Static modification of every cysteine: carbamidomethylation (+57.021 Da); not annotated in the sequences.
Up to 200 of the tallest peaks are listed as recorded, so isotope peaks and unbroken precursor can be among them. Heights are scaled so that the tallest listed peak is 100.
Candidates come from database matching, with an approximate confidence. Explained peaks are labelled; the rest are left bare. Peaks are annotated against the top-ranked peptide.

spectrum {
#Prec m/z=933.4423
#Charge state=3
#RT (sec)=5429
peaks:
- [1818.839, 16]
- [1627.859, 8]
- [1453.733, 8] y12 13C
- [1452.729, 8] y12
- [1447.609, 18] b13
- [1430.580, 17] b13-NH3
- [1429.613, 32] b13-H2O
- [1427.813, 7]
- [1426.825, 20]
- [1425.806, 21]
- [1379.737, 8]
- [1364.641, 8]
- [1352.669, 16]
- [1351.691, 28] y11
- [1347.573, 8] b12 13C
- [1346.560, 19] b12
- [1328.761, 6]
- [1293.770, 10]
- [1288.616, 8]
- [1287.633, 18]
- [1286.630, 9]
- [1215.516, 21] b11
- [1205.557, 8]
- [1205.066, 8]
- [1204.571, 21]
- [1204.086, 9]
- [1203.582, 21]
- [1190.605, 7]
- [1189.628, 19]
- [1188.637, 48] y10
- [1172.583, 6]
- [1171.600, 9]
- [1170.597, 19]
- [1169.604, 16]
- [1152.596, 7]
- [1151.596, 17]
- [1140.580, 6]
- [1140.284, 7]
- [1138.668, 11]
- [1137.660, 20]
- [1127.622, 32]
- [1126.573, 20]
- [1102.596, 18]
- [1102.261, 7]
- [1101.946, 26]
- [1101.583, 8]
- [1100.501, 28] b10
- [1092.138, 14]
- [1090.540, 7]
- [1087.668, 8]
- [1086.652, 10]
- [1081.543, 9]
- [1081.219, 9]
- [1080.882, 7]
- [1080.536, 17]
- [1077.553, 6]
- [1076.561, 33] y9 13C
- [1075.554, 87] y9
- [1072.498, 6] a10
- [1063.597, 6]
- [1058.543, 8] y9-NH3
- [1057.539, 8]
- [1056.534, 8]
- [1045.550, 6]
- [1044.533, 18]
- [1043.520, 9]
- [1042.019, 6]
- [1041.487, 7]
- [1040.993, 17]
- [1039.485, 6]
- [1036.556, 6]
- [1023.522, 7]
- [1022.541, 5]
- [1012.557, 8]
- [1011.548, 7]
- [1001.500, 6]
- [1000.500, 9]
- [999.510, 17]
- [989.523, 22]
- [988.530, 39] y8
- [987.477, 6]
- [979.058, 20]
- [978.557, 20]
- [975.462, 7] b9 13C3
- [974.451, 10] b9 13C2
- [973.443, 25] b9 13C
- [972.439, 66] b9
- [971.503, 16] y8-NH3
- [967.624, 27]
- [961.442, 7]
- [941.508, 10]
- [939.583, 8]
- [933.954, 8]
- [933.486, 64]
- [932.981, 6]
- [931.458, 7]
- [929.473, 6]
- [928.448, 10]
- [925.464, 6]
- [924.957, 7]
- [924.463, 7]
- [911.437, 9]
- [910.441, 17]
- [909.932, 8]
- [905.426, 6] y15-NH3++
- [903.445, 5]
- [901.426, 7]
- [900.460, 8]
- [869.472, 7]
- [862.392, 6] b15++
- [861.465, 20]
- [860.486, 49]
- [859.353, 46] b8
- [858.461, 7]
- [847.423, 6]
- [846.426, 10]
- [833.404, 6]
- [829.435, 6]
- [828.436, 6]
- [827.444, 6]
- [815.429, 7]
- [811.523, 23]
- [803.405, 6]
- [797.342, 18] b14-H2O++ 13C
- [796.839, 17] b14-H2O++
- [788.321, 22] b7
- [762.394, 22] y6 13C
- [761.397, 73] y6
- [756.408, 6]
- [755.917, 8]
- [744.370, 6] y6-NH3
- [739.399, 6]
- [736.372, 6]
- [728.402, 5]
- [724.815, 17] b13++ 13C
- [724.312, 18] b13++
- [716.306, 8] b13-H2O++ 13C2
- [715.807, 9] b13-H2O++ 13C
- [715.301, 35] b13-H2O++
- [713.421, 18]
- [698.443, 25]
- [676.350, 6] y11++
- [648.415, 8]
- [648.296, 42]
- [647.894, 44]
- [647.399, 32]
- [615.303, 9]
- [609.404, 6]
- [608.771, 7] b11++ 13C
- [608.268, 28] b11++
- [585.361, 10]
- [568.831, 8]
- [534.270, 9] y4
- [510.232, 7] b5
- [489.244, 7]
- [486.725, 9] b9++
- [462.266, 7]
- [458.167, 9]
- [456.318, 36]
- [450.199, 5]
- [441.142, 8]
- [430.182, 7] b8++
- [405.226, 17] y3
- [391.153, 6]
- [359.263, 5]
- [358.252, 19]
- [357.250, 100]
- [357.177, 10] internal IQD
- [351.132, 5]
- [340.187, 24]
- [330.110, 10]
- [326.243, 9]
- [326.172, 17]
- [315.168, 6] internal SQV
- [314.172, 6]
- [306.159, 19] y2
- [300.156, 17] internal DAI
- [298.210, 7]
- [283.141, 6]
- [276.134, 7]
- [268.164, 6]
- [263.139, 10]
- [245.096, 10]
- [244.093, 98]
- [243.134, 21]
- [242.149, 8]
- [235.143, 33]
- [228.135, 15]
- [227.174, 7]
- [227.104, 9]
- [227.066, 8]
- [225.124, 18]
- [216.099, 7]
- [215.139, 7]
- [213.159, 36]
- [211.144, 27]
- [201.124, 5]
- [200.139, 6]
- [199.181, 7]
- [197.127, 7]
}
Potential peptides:
  HGDVTYDAIQDMTYLSQVLNEVMR, probability 0.99
Chemical formula: C120H188N32O41S2
Theoretical neutral mass: 2797.3051 Da
Bonds covered: 15 of 23
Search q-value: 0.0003
Species: Psylliodes chrysocephalus
Stretches of unproven order: H1-T5, Y6-D7, Q17-V18, L19-N20, M23-R24

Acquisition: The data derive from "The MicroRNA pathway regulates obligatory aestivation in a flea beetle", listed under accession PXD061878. Sample from Psylliodes chrysocephalus. The proteins underwent trypsin digestion. The spectra come from Q Exactive, and fragmentation was by HCD.